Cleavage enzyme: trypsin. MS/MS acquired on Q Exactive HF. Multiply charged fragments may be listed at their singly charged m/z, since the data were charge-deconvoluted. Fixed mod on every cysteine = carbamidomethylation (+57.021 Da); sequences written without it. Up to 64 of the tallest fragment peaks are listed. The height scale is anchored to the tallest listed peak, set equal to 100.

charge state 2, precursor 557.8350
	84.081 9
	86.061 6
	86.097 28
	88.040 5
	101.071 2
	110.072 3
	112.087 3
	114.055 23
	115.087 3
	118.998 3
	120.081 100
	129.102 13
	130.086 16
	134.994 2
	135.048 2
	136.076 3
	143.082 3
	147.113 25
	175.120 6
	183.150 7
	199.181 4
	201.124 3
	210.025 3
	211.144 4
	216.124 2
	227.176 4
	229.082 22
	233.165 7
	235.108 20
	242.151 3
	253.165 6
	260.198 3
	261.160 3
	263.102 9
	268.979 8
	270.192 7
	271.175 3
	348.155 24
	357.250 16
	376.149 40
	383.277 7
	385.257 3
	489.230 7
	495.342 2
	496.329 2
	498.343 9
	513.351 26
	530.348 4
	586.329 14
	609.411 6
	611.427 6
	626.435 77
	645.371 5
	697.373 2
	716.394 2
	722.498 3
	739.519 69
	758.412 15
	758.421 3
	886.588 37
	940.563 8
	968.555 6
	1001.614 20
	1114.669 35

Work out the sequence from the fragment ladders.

The 2+ precursor at m/z 557.8350 corresponds to a neutral mass of 1113.655 Da.

y ladder (C-terminus first), start = water + proton (19.018):
y1 147.113: +128.095 = K
y2 260.198: +113.085 = L/I
y3 357.250: +97.052 = P
y4 513.351: +156.101 = R
y5 626.435: +113.084 = L/I
y6 739.519: +113.084 = L/I
y7 886.588: +147.069 = F
y8 1001.614: +115.026 = D
From the last y ion to the whole peptide (MH+): 113.05 = A with the terminal +42.01

With a proton (1.007) as the starting point, the b ladder from the N-terminus reads:
b1 114.055: +113.048 = A with the terminal +42.01
b2 229.082: +115.027 = D
b3 376.149: +147.067 = F
b4 489.230: +113.081 = L/I
b6 758.421: +269.191 = a gap, perhaps L/I + R
b8 968.555: +210.134 = a gap, perhaps L/I + P
From the last b ion to the whole peptide (MH+ - H2O): 128.10 = K

Result: (+42.01)-ADFLLRPIK, 1113.655 Da (calculated). Telling L from I takes more than these masses.

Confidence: 0.99
Peak assignments: 147.113 y1+ | 260.198 y2+ | 357.250 y3+ | 513.351 y4+ | 626.435 y5+ | 739.519 y6+ | 886.588 y7+ | 1001.614 y8+ | 114.055 b1+ | 229.082 b2+ | 376.149 b3+ | 489.230 b4+ | 758.421 b6+ | 968.555 b8+ | 129.102 y1-H2O+ | 130.086 y1-NH3+ | 495.342 y4-H2O+ | 496.329 y4-NH3+ | 609.411 y5-NH3+ | 722.498 y6-NH3+ | 86.061 a1+ | 348.155 a3+ | 940.563 a8+ | 1114.669 precursor+ | 183.150 internal PI-CO | 199.181 internal LL-CO | 211.144 internal PI | 227.176 internal LL | 233.165 internal FL-CO | 235.108 internal DF-CO | 261.160 internal FL | 263.102 internal DF | 270.192 internal LR | 383.277 internal LLR | 530.348 internal FLLR | 84.081 Imm-K-NH3 | 86.097 Imm-L/I | 88.040 Imm-D | 112.087 Imm-R-NH3 | 120.081 Imm-F